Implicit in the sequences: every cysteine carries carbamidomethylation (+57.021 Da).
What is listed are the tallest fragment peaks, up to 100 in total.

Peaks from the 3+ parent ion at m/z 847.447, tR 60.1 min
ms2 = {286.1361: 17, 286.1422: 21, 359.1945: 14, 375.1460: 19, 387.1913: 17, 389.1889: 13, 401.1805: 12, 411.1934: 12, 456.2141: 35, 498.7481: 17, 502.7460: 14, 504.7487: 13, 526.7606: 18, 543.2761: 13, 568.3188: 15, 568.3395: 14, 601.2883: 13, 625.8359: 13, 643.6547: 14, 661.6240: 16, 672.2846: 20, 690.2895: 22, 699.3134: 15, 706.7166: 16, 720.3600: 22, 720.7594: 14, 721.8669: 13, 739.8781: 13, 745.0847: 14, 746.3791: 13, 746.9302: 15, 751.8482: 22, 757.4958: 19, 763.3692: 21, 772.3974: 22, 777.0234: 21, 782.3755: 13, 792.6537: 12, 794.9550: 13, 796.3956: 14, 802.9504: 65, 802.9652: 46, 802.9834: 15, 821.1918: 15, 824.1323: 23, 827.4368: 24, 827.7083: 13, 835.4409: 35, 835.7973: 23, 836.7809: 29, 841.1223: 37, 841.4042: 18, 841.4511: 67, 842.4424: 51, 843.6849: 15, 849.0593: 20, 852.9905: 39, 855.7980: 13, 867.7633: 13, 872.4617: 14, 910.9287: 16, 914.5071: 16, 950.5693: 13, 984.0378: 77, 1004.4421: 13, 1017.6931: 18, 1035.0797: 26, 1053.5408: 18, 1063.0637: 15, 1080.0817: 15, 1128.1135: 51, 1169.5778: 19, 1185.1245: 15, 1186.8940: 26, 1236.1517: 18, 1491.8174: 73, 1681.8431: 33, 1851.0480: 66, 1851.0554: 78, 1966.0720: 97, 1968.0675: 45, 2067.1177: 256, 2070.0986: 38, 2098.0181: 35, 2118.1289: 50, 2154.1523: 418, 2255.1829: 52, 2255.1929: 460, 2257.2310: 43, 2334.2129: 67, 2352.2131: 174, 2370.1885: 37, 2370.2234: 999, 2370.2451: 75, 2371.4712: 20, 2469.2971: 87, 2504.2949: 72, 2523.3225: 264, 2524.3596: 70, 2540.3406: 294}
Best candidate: AVN[Deamidated]TSTDFVIQLDNAIKNSYVVK, 85%
Modifications: deamidation on N3
Formula: C113H182N28O38
Explained intensity: 60%
Cleavages seen: 12 of 22
Residues the ladder does not order: F8-V9, Q11-L12, N14-A15, I16-K23
Peak assignments: 286.1422 [b3], 359.1945 [a4], 387.1913 [b4], 456.2141 [b5-H2O], 568.3188 [y10^2+], 625.8359 [y11^2+], 672.2846 [b7-H2O], 690.2895 [b7], 802.9504 [y14^2+], 841.4511 [precursor-H2O^3+], 950.5693 [y8], 1128.1135 [y20^2+], 1491.8174 [y13], 1851.0480 [y16], 1966.0720 [y17], 2067.1177 [y18], 2154.1523 [y19], 2255.1929 [y20], 2352.2131 [y21-H2O], 2370.2234 [y21], 2469.2971 [y22], 2540.3406 [precursor]

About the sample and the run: Biological source: Chryseobacterium nematophagum. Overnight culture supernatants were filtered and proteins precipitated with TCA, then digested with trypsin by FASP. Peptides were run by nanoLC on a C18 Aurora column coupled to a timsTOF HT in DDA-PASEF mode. Recorded for this sample: material: culture supernatant (secreted proteins); genotype: wild type; time: overnight culture; extract: TCA precipitation. Peptides were generated by digestion with trypsin. For these measurements the instrument was timsTOF HT.